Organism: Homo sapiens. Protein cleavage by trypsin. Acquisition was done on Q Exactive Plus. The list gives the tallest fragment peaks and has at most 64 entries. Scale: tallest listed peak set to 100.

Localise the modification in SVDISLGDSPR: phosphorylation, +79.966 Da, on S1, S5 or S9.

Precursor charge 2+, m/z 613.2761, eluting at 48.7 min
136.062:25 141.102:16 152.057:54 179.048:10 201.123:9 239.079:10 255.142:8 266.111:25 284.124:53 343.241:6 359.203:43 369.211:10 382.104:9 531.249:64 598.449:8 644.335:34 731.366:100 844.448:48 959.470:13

Fits S1, not S5: y7 at 731.366, y8 at 844.448 and y9 at 959.470. y5 at 531.249, y7 at 731.366 and y8 at 844.448: consistent with S1, not with S9. The modification sits at S1, so the peptide is S[Phospho]VDISLGDSPR.

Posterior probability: 99%
Ions assigned: 731.366 (y7), 531.249 (y5), 284.124 (b3-H3PO4), 844.448 (y8), 359.203 (y3), 644.335 (y6), 959.470 (y9), 239.079 (a2), 201.123 (IS internal), 382.104 (b3), 255.142 (y2-NH3)